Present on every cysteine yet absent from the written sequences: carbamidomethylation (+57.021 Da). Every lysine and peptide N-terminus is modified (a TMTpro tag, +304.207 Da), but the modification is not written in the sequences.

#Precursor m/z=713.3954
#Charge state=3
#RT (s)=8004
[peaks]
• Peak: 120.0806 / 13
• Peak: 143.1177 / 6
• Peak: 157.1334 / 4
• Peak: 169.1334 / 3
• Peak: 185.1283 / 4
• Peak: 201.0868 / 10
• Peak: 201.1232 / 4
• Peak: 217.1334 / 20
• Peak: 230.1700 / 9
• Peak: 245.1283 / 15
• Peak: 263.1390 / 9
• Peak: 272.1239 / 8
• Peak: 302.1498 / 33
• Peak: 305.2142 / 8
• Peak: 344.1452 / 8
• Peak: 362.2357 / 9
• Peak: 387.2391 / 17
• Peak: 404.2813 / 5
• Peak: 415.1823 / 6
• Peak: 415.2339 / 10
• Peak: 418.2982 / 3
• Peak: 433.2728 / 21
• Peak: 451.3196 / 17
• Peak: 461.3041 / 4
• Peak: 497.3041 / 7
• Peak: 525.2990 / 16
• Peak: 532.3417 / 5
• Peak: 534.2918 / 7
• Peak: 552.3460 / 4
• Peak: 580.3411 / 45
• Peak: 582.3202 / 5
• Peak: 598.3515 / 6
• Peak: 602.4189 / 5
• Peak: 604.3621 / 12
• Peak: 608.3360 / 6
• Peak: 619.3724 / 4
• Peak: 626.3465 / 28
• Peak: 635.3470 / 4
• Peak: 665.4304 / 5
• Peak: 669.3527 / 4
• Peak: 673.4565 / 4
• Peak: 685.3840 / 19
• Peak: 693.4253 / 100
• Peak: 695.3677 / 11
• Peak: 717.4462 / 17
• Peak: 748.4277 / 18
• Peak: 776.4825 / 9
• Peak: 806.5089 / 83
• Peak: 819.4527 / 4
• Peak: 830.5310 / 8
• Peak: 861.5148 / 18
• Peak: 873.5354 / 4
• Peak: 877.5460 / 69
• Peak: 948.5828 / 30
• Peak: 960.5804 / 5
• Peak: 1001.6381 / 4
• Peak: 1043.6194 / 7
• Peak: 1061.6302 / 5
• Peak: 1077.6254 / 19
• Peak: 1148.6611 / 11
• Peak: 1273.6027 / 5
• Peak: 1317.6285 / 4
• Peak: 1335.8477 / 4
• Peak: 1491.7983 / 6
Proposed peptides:
  QFLLAAEAIDDIPFGIT, 0.99
Modified residues: only the fixed ones | Molecular formula: C94[13C]7H157N19[15N]2O29 | Mass error: +0.6 ppm | Backbone bonds with an ion: 10 of 16 | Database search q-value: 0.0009 | Protein: Protein disulfide-isomerase (P4hb, P09103) | Position in protein: 173-189 | Taxon: Mus musculus | Observed mass: 2137.164 Da | Specificity: one end was not made by the enzyme
Labelled peaks: y5 534.2918 | b1 433.2728 | b2 580.3411 | b3 693.4253 | b4 806.5089 | b5 877.5460 | b6 948.5828 | b7 1077.6254 | b8 1148.6611 | b11 1491.7983 | a2 552.3460 | a3 665.4304 | internal LA-CO 157.1334 | internal LA 185.1283 | internal AE 201.0868 | internal PF-CO 217.1334 | internal PF 245.1283 | internal AAE 272.1239 | internal PFG 302.1498 | internal IDD 344.1452 | internal AIDD 415.1823 | internal IPFG 415.2339 | imm(F) 120.0806 | tag ion 305.2142

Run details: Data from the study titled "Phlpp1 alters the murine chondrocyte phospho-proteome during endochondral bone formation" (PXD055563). Origin (species): Mus musculus. Sample details: material: chondrocytes; extract: total protein (unenriched); fraction: 06. Cleavage enzyme: trypsin. What were the spectra measured on? Orbitrap Fusion Lumos.